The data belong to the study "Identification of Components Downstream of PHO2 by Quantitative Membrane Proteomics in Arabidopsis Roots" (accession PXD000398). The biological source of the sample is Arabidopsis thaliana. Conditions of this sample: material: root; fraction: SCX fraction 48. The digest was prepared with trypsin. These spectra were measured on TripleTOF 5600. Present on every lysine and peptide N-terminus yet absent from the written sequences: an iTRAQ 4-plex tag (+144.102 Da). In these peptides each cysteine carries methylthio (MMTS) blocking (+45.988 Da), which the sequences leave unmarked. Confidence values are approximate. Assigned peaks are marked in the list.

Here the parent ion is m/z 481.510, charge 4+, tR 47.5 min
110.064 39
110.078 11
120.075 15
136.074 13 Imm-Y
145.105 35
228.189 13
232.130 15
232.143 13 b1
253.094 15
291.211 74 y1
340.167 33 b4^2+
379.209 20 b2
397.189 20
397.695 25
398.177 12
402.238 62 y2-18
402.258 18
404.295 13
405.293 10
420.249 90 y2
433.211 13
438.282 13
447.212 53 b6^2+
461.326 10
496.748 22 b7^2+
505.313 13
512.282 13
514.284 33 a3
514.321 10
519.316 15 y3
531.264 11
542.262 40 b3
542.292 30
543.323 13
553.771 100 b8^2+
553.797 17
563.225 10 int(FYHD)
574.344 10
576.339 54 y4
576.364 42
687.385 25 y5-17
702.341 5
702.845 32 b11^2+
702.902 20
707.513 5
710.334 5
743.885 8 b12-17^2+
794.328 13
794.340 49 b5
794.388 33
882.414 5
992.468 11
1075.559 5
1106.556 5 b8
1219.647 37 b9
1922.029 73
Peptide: SFYHDVVNLQGVEK
Certainty: 99%
Lower-ranked matches: none in contention
Explained intensity: 56% | Bond coverage: 13 of 13 | Measured neutral mass: 1922.011 Da